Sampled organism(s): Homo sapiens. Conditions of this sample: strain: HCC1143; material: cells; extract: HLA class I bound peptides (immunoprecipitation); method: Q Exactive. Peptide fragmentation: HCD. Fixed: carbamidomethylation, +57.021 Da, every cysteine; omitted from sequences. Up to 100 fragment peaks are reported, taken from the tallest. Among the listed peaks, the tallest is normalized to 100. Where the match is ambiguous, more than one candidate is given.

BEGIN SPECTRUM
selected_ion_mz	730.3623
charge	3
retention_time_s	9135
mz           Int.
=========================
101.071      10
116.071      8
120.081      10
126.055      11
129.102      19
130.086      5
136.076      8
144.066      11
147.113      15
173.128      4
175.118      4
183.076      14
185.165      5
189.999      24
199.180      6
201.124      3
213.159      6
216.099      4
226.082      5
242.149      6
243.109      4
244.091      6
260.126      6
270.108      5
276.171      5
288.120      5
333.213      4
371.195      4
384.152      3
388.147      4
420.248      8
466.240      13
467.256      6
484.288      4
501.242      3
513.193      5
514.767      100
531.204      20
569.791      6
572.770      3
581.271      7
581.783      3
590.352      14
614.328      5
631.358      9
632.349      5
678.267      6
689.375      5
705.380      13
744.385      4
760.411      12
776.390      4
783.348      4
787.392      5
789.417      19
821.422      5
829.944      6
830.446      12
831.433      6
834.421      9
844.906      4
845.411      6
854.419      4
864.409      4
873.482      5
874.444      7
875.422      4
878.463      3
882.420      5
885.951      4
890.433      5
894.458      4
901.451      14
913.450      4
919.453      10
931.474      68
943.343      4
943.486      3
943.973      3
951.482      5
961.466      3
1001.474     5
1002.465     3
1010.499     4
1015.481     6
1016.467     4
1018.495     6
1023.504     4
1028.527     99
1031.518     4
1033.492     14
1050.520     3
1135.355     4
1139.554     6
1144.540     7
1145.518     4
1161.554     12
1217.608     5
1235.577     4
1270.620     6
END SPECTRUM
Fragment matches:
147.113,y1
333.213,y3
420.248,y4
590.352,y6
705.380,y7
834.421,y8
931.474,y9
466.240,y9 2+
1028.527,y10
514.767,y10 2+
1270.620,y12
829.944,y15 2+
894.458,y16 2+
951.482,y17 2+
1023.504,y19 2+
144.066,b1
288.120,b3
531.204,b5
678.267,b6
919.453,b8
1033.492,b9
1161.554,b10
129.102,y1-H2O
130.086,y1-NH3
1139.554,y11-NH3
569.791,y11-H2O 2+
821.422,y15-NH3 2+
885.951,y16-NH3 2+
183.076,b2-H2O
270.108,b3-H2O
384.152,b4-H2O
513.193,b5-H2O
901.451,b8-H2O
1015.481,b9-H2O
1016.467,b9-NH3
1144.540,b10-NH3
572.770,b10-NH3 2+
116.071,a1
260.126,a3
173.128,int. IS-CO
201.124,int. IS
216.099,int. NE-CO
226.082,int. NE-H2O
243.109,int. NQ
244.091,int. NE
276.171,int. FK
388.147,int. GSNE
484.288,int. KLNQ
101.071,Imm-Q
120.081,Imm-F
830.446,y15 2+ M+1
Likeliest peptide: [Acetyl]-TGSNEFKLNQPPEDGISSVK
Confidence in the match: 99%
Modified residues: acetylation on the N-terminus; Error: +0.1 ppm; Cleavages seen: 15 of 19; From protein: Mitotic checkpoint protein BUB3 (BUB3, O43684); Protein's organism: Homo sapiens; Order not fixed by the main ion series: G2-S3, K7-L8, G15-I16, S18-V19